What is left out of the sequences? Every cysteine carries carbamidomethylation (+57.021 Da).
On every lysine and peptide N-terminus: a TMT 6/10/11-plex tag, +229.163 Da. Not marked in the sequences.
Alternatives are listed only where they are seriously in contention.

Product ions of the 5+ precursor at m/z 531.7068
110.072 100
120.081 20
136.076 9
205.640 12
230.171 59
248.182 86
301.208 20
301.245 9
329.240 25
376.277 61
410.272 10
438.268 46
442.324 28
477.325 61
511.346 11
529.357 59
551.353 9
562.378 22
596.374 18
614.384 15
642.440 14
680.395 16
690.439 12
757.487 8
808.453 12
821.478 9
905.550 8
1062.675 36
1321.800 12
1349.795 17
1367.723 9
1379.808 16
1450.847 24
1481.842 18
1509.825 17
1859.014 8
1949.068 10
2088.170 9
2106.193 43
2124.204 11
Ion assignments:
110.07 Imm-H
376.28 y1+
230.17 tag ion
438.27 b2+
1450.85 b9+
562.38 y3+
120.08 Imm-F
301.21 b1+
680.40 b4+
1379.81 b8+
808.45 b5+
690.44 y4+
410.27 a2+
551.35 b3+
821.48 y5+
Call: AHLEQVDKAVFHMQSVK, probability 0.99
Modified residues: only the fixed ones
Formula: C111[13C]12H199N28[15N]3O31S
Calculated mass: 2653.4983 Da
Precursor error: -0.2 ppm
Explained intensity: 44%
Cleavages seen: 11 of 16
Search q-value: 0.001
Protein: RING finger protein unkempt homolog (UNK, Q9C0B0)
Location: 752-768
Species: Homo sapiens
Order not shown by the fragments: V6-K8, V10-H12, S15-V16

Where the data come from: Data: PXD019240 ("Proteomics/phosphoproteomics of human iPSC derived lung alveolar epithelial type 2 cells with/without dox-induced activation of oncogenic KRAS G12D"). organism=Homo sapiens. Sample details: strain: iPSC line with NKX2-1 GFP and SFTPC tdTomato reporters; material: iPSC-derived alveolar epithelial type 2 cells; genotype: doxycycline-inducible KRAS G12D in AAVS1; extract: whole proteome; tmt mix: doxycycline vs vehicle. The peptides come from proteins digested with trypsin. Mass spectrometer used: Q Exactive HF-X. Charge deconvolution was applied to those fragments whose charge was readable.